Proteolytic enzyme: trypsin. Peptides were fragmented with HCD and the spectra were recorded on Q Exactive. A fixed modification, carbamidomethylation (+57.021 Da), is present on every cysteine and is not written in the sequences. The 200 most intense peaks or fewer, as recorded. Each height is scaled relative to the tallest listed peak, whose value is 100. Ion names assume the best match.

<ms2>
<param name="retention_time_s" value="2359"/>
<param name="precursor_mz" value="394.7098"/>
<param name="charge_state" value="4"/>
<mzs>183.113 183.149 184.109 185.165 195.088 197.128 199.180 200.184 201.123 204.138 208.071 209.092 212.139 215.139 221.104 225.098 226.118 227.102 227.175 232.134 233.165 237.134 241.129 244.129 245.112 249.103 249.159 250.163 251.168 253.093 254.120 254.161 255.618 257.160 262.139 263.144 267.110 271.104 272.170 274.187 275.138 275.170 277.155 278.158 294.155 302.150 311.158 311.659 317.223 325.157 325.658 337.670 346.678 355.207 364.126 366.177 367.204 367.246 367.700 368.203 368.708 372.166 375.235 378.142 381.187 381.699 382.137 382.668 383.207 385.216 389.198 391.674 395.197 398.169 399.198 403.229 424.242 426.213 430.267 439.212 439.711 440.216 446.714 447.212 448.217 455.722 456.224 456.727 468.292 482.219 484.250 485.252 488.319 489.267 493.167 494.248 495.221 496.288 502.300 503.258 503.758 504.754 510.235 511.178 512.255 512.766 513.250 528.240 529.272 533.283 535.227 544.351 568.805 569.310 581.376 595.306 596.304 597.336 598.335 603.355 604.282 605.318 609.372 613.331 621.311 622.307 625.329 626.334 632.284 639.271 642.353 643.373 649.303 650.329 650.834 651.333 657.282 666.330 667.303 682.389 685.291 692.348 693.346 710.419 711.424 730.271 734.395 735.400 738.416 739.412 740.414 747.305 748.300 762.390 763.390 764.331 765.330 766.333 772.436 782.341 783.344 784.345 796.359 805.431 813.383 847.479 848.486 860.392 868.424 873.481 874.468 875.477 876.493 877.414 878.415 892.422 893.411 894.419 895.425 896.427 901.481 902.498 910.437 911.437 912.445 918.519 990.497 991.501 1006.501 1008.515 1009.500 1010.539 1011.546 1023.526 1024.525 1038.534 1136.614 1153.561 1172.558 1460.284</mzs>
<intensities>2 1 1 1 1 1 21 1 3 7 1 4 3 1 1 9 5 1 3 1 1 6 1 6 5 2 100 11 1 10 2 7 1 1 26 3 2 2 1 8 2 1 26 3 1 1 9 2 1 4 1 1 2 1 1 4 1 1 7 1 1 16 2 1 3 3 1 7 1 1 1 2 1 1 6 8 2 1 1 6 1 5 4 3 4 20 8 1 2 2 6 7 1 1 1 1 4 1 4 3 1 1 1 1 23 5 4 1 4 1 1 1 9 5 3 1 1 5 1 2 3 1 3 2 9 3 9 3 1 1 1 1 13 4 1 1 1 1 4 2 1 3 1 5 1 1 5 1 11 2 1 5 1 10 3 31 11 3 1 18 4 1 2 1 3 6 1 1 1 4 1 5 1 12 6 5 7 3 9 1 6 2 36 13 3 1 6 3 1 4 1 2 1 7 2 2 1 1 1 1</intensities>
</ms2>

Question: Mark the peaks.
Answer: 262.139 [y2], 399.198 [y3], 528.240 [y4], 657.282 [y5], 813.383 [y6], 910.437 [y7], 455.722 [y7^2+], 1023.526 [y8], 1136.614 [y9], 568.805 [y9^2+], 277.155 [b2], 244.129 [y2-H2O], 245.112 [y2-NH3], 381.187 [y3-H2O], 510.235 [y4-H2O], 255.618 [y4-H2O^2+], 639.271 [y5-H2O], 796.359 [y6-NH3], 892.422 [y7-H2O], 893.411 [y7-NH3], 446.714 [y7-H2O^2+], 1006.501 [y8-NH3], 503.258 [y8-H2O^2+], 249.159 [a2], 199.180 [int(LL-CO)], 227.175 [int(LL)], 253.093 [int(HD)], 254.161 [int(PR)], 267.110 [int(EH)], 364.126 [int(EHD-H2O)], 367.246 [int(LPR)], 382.137 [int(EHD)], 496.288 [int(LPRE)], 511.178 [int(EEHD)], 649.303 [int(PREEH)], 764.331 [int(PREEHD)], 200.184 [int(LL-CO) M+1], 250.163 [a2 M+1], 251.168 [a2 M+2], 263.144 [y2 M+1], 278.158 [b2 M+1], 447.212 [y7-H2O^2+ M+1], 456.224 [y7^2+ M+1], 456.727 [y7^2+ M+2], 503.758 [y8-H2O^2+ M+1], 569.310 [y9^2+ M+1], 765.330 [int(PREEHD) M+1], 766.333 [int(PREEHD) M+2], 894.419 [y7-NH3 M+1], 911.437 [y7 M+1], 912.445 [y7 M+2], 1024.525 [y8 M+1]

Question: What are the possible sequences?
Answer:
  YIYLLPREEHDK (prob. 99%)
Further peaks fit a co-eluting peptide: SHFIPTVEVR, 3+, precursor 395.55. Ions: 225.098 [b2], 274.187 [y2], 372.166 [b3], 403.229 [y3], 485.252 [b4], 502.300 [y4]